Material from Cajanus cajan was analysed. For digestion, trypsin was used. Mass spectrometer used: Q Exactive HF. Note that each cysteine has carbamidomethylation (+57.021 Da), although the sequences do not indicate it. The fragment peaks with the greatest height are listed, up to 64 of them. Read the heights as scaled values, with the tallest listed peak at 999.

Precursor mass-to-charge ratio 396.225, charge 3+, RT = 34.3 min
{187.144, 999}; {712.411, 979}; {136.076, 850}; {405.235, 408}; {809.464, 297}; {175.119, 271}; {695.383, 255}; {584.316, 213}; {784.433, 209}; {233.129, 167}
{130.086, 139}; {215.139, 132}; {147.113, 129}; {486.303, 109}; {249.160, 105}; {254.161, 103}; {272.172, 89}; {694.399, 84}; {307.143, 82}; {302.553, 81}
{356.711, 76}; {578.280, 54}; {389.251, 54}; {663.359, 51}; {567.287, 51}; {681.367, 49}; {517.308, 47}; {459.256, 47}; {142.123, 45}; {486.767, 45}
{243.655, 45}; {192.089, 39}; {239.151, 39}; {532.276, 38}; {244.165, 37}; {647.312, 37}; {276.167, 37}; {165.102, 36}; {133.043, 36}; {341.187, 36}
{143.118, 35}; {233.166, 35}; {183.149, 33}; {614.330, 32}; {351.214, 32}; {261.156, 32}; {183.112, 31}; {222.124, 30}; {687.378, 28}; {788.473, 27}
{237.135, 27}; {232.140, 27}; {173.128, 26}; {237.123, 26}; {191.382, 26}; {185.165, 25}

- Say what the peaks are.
  147.113 is y1 | 261.156 is y2 | 459.256 is y4 | 712.411 is y6 | 356.711 is y6++ | 809.464 is y7 | 405.235 is y7++ | 486.767 is y8++ | 215.139 is b2 | 130.086 is y1-NH3 | 694.399 is y6-H2O | 695.383 is y6-NH3 | 187.144 is a2 | 254.161 is int(PR) | 351.214 is int(PPR) | 663.359 is int(PPRPTN) | 136.076 is immonium Y

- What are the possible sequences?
  TLYPPRPTNK, very strong, 99%

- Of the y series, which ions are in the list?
  y1, y2, y4, y6, y7 and y8.

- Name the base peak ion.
  At m/z 187.144 the ion is a2, which denotes the first 2 residues (TL), charge 1+, minus CO.

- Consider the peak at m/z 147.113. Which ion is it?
  The peak at m/z 147.113 comes from y1, that is, the last residue (K), charge 1+.

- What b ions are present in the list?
  b2.